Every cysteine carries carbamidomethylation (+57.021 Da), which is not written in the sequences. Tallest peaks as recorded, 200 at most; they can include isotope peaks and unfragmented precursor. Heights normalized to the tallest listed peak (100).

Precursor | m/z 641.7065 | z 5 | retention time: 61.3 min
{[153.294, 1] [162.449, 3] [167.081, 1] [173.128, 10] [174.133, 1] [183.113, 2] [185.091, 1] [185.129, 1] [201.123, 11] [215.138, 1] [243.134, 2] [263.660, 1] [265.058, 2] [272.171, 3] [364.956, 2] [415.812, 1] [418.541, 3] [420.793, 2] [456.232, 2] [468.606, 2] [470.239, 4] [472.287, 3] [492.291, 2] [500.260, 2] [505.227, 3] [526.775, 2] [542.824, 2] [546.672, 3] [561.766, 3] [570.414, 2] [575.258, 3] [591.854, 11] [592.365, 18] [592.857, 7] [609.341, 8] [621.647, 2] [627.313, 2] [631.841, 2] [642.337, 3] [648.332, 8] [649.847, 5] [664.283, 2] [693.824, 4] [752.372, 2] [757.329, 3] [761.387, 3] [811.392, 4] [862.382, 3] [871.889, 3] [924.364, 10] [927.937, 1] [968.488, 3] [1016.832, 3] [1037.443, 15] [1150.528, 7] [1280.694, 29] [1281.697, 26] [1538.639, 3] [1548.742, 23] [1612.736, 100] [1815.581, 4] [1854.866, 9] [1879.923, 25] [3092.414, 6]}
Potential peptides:
1. LSPS[+79.9663]PPHAEQLLIEPENNM[+15.9949]QHHHSLPR (85%)
2. something else (15%)
Formula: C135H211N42O45PS | Calculated monoisotopic mass: 3203.4972 Da | Precursor mass error: -0.3 ppm | Cleavages seen: 7 of 26 | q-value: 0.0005 | Precursor neutral mass: 3203.496 Da | Order taken from the database: L1-S2, P3-L12, I13-E14, P15-E16, N17-H22, S24-L25, P26-R27
Identified fragments: 272.17 (y2); 472.29 (y4); 609.34 (y5); 693.82 (y11^2); 1612.74 (y13); 1854.87 (y15); 927.94 (y15^2); 201.12 (b2); 1548.74 (y13-CH4SO); 862.38 (y14-H2O^2); 183.11 (b2-H2O); 173.13 (a2); 174.13 (a2 iso1)

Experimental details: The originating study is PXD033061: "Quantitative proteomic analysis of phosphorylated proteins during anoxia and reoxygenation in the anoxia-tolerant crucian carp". Organism: Carassius carassius. The sample: material: brain; extract: phosphopeptides (TiO2 enrichment). The proteins were cleaved with trypsin. Data were collected on Q Exactive.